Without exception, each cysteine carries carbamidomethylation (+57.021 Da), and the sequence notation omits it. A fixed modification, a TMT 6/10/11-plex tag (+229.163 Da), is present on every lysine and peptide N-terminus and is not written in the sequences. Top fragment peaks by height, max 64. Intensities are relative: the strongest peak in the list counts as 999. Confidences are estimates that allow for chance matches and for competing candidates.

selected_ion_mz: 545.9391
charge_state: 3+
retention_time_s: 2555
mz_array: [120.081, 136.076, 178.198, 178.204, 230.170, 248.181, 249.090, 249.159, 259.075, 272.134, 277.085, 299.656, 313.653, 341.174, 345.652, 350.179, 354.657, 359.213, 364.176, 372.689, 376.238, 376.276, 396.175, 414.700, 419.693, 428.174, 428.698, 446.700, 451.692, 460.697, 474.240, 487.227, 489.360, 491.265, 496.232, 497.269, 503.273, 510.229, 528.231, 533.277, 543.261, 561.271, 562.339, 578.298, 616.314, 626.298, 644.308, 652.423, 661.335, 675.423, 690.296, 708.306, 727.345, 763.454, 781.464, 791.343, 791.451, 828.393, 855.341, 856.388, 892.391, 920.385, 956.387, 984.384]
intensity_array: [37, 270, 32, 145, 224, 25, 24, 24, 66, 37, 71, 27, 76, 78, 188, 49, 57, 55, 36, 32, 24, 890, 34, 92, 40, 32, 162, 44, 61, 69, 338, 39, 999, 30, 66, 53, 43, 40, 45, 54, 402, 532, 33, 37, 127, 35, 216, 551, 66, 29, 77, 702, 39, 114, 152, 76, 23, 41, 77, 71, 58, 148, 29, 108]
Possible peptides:
1. EDSM(ox)M(ox)EYLK [high]
Mods: oxidation on M4 and oxidation on M5
Formula: C64[13C]8H116N12[15N]2O24S2
Calculated monoisotopic mass: 1634.7937 Da
Share of listed intensity explained: 73%
Bonds covered: 8 of 8
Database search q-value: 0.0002
Protein match: Radixin (Rdx, P26043)
Residues: 185-193
Species: Mus musculus
Order taken from the database: none
Marked peaks: 376.28 (y1), 489.36 (y2), 652.42 (y3), 781.46 (y4), 359.21 (b1), 474.24 (b2), 561.27 (b3), 708.31 (b4), 855.34 (b5), 984.38 (b6), 763.45 (y4-H2O), 543.26 (b3-H2O), 644.31 (b4-CH4SO), 690.30 (b4-H2O), 791.34 (b5-CH4SO), 920.39 (b6-CH4SO), 533.28 (a3), 956.39 (a6), 249.09 (internal M(ox)E-CO), 259.08 (internal M(ox)E-H2O), 277.09 (internal M(ox)E), 136.08 (immonium Y), 230.17 (whole tag)

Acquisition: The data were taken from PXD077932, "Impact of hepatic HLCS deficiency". Organism(s): Mus musculus. Experimental condition: run type: fraction series; material: liver; genotype: Hlcs floxed; time: 24 h fasted; tmt mix: eGFP-injected control and iCre-injected Hlcs liver knockout; fraction: 24. Digestion enzyme: trypsin. Which instrument and fragmentation? Orbitrap Fusion Lumos and HCD.